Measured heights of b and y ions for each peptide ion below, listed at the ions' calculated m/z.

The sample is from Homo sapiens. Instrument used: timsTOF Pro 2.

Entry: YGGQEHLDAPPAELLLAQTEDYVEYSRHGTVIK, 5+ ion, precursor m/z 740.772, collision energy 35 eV
359.265; 27 (y3+) / 530.799; 50 (y9++) / 534.741; 53 (b10++) / 583.267; 34 (b11++) / 595.320; 47 (y10++) / 683.307; 92 (b13++)
739.849; 12 (b14++) / 783.899; 29 (y13++) / 785.358; 34 (b7+) / 796.391; 62 (b15++) / 848.420; 39 (y14++) / 852.933; 51 (b16++)
898.944; 40 (y15++) / 962.974; 100 (y16++) / 971.422; 30 (b9+) / 998.492; 62 (y17++) / 1055.034; 30 (y18++) / 1068.474; 20 (b10+)
1111.576; 39 (y19++)

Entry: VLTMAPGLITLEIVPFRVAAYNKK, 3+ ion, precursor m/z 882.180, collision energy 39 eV
213.160; 17 (b2+) / 312.179; 40 (y5++) / 314.207; 82 (b3+) / 445.248; 28 (b4+) / 516.285; 35 (b5+) / 552.314; 35 (y4+)
613.338; 36 (b6+) / 670.359; 45 (b7+) / 703.419; 30 (y12++) / 783.443; 26 (b8+) / 875.007; 54 (y15++) / 896.527; 24 (b9+)
931.549; 56 (y16++) / 997.575; 22 (b10+) / 1016.601; 23 (y18++) / 1065.128; 100 (y19++) / 1100.646; 40 (y20++) / 1166.167; 53 (y21++)
1193.679; 34 (y10+) / 1216.690; 38 (y22++) / 1451.854; 27 (b14+)

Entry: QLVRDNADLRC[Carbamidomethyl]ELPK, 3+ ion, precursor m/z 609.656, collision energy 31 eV
244.166; 18 (y2+) / 357.250; 15 (y3+) / 458.258; 100 (y7++) / 612.346; 32 (b5+) / 646.323; 11 (y5+) / 665.825; 14 (y11++)
671.338; 41 (b11++) / 735.860; 51 (b12++) / 792.402; 67 (b13++) / 793.409; 24 (y13++) / 912.453; 75 (b8+)

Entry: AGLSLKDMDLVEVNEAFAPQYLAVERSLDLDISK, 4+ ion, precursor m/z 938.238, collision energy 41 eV
329.182; 62 (b4+) / 522.773; 50 (b10++) / 570.361; 32 (b6+) / 572.308; 52 (b11++) / 636.829; 100 (b12++) / 673.370; 38 (y12++)
686.363; 59 (b13++) / 743.385; 69 (b14++) / 807.906; 46 (b15++) / 843.424; 56 (b16++) / 923.999; 67 (y16++) / 959.518; 30 (y17++)
1033.052; 54 (y18++) / 1044.539; 36 (b10+) / 1046.584; 5 (y9+) / 1068.570; 55 (y19++) / 1133.092; 39 (y20++) / 1143.608; 45 (b11+)
1190.113; 32 (y21++) / 1239.647; 56 (y22++) / 1272.650; 27 (b12+) / 1304.169; 27 (y23++) / 1371.719; 19 (b13+)

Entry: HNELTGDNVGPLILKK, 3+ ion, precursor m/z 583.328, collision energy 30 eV
356.260; 39 (y6++) / 381.152; 18 (b3+) / 384.170; 27 (b7++) / 384.771; 42 (y7++) / 388.292; 27 (y3+) / 434.305; 18 (y8++)
441.191; 33 (b8++) / 490.725; 31 (b9++) / 491.326; 36 (y9++) / 494.236; 29 (b4+) / 501.376; 33 (y4+) / 519.236; 22 (b10++)
548.840; 31 (y10++) / 595.283; 36 (b5+) / 614.460; 19 (y5+) / 624.304; 32 (b12++) / 652.305; 35 (b6+) / 680.846; 37 (b13++)
684.417; 26 (y13++) / 711.513; 34 (y6+) / 737.388; 14 (b14++) / 767.332; 40 (b7+) / 768.534; 78 (y7+) / 867.603; 19 (y8+)
881.375; 100 (b8+) / 980.443; 55 (b9+) / 981.646; 29 (y9+) / 1037.465; 27 (b10+) / 1096.672; 15 (y10+) / 1153.694; 16 (y11+)
1254.742; 23 (y12+) / 1367.826; 24 (y13+)

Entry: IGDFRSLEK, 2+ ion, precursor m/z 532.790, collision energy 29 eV
286.140; 51 (b3+) / 589.309; 40 (b5+) / 632.373; 67 (y5+) / 676.341; 64 (b6+) / 779.441; 75 (y6+) / 789.425; 54 (b7+)
894.468; 49 (y7+) / 918.468; 100 (b8+) / 951.489; 58 (y8+)

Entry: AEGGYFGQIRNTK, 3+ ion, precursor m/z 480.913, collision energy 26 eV
201.087; 29 (b2+) / 362.203; 31 (y3+) / 408.738; 31 (y7++) / 482.272; 71 (y8++) / 518.305; 28 (y4+) / 563.804; 26 (y9++)
592.315; 13 (y10++) / 620.825; 100 (y11++) / 631.389; 22 (y5+) / 685.347; 28 (y12++) / 759.447; 17 (y6+) / 816.469; 26 (y7+)
963.537; 22 (y8+)